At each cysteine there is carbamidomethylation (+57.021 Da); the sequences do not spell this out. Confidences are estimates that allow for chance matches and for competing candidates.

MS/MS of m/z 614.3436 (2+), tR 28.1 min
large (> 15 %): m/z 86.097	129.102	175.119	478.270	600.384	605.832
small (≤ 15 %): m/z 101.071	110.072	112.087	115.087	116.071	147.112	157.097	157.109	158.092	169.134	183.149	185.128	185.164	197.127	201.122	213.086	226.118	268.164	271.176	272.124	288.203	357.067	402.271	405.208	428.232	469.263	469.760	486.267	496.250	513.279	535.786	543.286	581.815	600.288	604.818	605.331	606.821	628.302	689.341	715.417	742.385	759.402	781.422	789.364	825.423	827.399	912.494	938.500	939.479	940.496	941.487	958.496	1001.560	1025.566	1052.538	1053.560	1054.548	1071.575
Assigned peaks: 175.119 -> y(1)+ +R, 288.203 -> y(2)+ +I, 600.384 -> y(5)+ +AQL, 715.417 -> y(6)+ +D, 958.496 -> y(8)+ +QD, 1071.575 -> y(9)+ +L, 513.279 -> b(4)+, 628.302 -> b(5)+ +D, 827.399 -> b(7)+ +AQ, 940.496 -> b(8)+ +L, 1053.560 -> b(9)+ +I, 157.109 -> y(1)-H2O+, 158.092 -> y(1)-NH3+, 271.176 -> y(2)-NH3+, 941.487 -> y(8)-NH3+, 1054.548 -> y(9)-NH3+, 496.250 -> b(4)-NH3+, 912.494 -> a(8)+, 605.331 -> precursor-H2O++, 605.832 -> precursor-NH3++, 86.097 -> immonium L/I, 101.071 -> immonium Q, 112.087 -> immonium R-NH3
ID: RLQDDAQLIR 0.99
Mods: none; Molecular formula: C51H90N18O17; Share of listed intensity explained: 42%; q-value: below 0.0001; Protein match: Inosine-5'-monophosphate dehydrogenase (guaB, Q0RRL5); Location: 474-483; Protein's organism: Frankia alni; Precursor neutral mass: 1226.673 Da; Residues whose order the peaks leave open: Q3-D4, A6-Q7

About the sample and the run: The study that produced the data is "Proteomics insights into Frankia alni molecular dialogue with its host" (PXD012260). Source species: Frankia alni ACN14a. Proteins were digested with trypsin. Spectra from Q Exactive.